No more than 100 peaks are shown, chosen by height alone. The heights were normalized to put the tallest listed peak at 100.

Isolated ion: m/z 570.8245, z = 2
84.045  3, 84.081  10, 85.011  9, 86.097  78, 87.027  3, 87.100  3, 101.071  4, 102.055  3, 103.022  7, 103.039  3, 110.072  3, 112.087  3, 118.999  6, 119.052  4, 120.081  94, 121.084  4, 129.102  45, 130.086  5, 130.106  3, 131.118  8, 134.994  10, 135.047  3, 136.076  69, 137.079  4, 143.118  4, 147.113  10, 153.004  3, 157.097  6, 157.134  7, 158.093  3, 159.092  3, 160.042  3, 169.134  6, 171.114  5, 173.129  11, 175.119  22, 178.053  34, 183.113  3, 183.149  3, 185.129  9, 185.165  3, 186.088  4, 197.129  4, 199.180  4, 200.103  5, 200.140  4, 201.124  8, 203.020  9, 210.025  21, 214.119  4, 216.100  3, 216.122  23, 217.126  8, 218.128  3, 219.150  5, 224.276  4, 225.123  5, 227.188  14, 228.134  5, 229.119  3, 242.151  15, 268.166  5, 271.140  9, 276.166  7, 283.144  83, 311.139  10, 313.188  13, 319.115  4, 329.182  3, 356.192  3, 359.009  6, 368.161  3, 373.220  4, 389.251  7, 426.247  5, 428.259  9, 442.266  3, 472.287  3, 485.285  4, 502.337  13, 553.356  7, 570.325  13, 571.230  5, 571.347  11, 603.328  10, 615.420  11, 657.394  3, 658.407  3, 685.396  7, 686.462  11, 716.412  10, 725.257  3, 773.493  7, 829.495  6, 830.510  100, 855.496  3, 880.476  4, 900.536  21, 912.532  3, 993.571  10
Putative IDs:
#1 FYGSALLITR, very high, 99%
Mods: none; Molecular formula: C54H85N13O14; Precursor mass error: +0.5 ppm; Bonds covered: 9 of 9; Protein match: Nucleoporin NUP157 (NUP157, P40064); Position in protein: 709-718; Observed mass: 1139.634 Da
Ion assignments: 86.097 Imm-L/I, 87.100 Imm-L/I isotope, 112.087 Imm-R-NH3, 120.081 Imm-F, 121.084 Imm-F isotope, 136.076 Imm-Y, 137.079 Imm-Y isotope, 157.134 int. AL-CO, 158.093 y1-NH3, 175.119 y1, 185.129 int. AL, 216.100 int. GSA, 276.166 y2, 283.144 a2, 311.139 b2, 329.182 int. GSAL, 368.161 b3, 389.251 y3, 502.337 y4, 615.420 y5, 686.462 y6, 773.493 y7, 830.510 y8, 993.571 y9

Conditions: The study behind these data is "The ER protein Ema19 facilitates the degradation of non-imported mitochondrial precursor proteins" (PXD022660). Species in the dataset: Chlamydomonas reinhardtii and Saccharomyces cerevisiae. Digestion was done with trypsin. The instrument in this experiment was Q Exactive HF. Where isotope peaks gave a fragment's charge, it was converted to its singly charged m/z.